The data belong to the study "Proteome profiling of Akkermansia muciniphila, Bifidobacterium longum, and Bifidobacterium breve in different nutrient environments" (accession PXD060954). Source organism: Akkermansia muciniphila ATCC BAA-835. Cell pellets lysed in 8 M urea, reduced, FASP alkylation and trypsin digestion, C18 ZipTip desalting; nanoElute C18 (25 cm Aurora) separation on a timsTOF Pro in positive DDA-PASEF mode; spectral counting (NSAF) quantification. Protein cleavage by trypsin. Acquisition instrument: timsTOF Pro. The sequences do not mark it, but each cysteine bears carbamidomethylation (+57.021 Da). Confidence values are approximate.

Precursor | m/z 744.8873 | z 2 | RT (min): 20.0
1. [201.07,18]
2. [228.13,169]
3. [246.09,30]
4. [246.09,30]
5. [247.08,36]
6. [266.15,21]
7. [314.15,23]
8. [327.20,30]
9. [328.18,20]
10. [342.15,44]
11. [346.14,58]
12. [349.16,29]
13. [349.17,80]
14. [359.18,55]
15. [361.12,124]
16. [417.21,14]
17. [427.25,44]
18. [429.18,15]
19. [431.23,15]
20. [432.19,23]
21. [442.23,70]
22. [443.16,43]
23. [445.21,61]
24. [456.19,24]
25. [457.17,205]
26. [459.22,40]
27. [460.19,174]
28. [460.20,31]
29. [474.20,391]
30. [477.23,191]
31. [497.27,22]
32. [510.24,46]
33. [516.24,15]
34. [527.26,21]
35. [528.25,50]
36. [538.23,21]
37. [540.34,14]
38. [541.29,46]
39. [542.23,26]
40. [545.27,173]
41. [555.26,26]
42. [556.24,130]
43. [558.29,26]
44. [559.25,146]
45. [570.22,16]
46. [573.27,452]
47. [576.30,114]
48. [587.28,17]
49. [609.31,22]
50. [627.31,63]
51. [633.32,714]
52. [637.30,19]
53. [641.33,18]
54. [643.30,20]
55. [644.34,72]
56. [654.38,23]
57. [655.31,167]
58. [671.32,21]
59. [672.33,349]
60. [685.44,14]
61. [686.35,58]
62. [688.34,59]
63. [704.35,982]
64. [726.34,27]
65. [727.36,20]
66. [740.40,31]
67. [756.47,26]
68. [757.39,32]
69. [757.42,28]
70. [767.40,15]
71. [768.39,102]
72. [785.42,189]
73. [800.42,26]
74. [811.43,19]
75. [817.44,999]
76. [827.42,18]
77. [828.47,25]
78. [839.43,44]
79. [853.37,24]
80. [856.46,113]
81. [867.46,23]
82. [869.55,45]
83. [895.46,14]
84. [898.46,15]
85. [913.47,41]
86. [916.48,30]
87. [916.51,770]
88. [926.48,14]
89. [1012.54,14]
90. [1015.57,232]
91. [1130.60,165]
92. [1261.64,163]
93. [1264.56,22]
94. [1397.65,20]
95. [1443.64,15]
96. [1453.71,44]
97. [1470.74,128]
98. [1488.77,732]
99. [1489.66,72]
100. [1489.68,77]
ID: LNMDVVLAGVQSDK
P(correct): 0.99
PTMs: none | Molecular formula: C63H109N17O22S | Calculated monoisotopic mass: 1487.7654 Da | Precursor error: -3.6 ppm | Bond coverage: 11 of 13 | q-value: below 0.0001 | From protein: DJ-1 family protein (Amuc_0946, B2UQP3) | Taxon: Akkermansia muciniphila | Neutral mass: 1487.760 Da
Identified fragments: y8 at 817.44 | y7 at 704.35 | y9 at 916.51 | prec at 1488.77 | y6 at 633.32 | b5 at 573.27 | b4 at 474.20 | b6 at 672.33 | y10 at 1015.57 | b4-NH3 at 457.17 | y4 at 477.23 | b7 at 785.42 | internal NMDV at 460.19 | a5 at 545.27 | b2 at 228.13 | b6-NH3 at 655.31 | y11 at 1130.60 | y12 at 1261.64 | b5-NH3 at 556.24 | internal NMD at 361.12 | y5 at 576.30 | b8 at 856.46 | b7-NH3 at 768.39 | y3 at 349.17 | a6 at 644.34 | internal MDVV at 445.21 | y13^2 at 688.34 | y7-H2O at 686.35 | internal MDV at 346.14 | b3 at 359.18 | b3-NH3 at 342.15 | internal DVVL at 427.25 | b8-NH3 at 839.43 | b9 at 913.47 | y4-H2O at 459.22 | y4-NH3 at 460.20 | a7 at 757.42 | b5-H2O at 555.26 | y8-NH3 at 800.42 | y5-H2O at 558.29 | a8 at 828.47 | b4-H2O at 456.19 | b7-H2O at 767.40 | b10 at 1012.54 | b9-H2O at 895.46